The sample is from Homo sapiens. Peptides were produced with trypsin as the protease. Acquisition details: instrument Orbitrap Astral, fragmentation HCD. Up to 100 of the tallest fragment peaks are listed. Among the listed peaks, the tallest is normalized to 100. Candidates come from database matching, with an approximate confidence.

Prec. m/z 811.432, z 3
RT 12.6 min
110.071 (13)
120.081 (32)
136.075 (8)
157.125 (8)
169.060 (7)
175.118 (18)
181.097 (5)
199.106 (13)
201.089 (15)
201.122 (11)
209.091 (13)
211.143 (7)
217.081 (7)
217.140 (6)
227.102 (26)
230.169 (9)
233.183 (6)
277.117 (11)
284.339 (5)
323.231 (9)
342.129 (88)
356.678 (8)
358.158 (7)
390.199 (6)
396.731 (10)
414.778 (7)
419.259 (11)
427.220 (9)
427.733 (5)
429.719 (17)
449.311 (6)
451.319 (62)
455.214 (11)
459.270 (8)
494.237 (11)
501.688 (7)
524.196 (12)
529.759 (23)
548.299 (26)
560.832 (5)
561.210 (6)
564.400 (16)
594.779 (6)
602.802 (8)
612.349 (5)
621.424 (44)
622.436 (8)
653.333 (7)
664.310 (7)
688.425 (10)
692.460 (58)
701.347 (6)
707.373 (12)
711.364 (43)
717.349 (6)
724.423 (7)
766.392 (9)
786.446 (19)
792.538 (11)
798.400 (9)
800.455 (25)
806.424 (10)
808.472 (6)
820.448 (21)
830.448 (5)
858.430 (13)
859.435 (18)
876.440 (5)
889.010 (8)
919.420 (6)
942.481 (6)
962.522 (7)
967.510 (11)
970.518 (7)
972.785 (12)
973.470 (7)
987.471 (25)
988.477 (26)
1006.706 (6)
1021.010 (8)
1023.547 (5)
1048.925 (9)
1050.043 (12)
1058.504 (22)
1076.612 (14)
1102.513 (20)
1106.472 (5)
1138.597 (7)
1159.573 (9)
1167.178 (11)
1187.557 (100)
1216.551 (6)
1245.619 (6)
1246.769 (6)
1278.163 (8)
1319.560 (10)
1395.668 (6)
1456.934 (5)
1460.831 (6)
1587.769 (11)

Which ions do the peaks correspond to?
y1 451.319
y2 564.400
y3 621.424
y4 692.460
b1 419.259
b2 548.299
b3 711.364
b4 858.430
b5 987.471
b6 1058.504
b7 1187.557
internal PED 342.129
internal EDL 358.158
internal PEDL 455.214
immonium F 120.081
immonium Y 136.075
b5 isotope 988.477

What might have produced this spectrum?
{"[+304.2071]-NEYFEAEPEDLVAGIK[+304.2071]": 0.99}
Likely also present: [+304.2071]-TPM[+15.9949]GIVLDALEQQEEGINR/3 at m/z 811.76, with y1 175.118, y4 459.270, b4 707.373, y6 717.349, b5 820.448, y8 973.470, y9 1102.513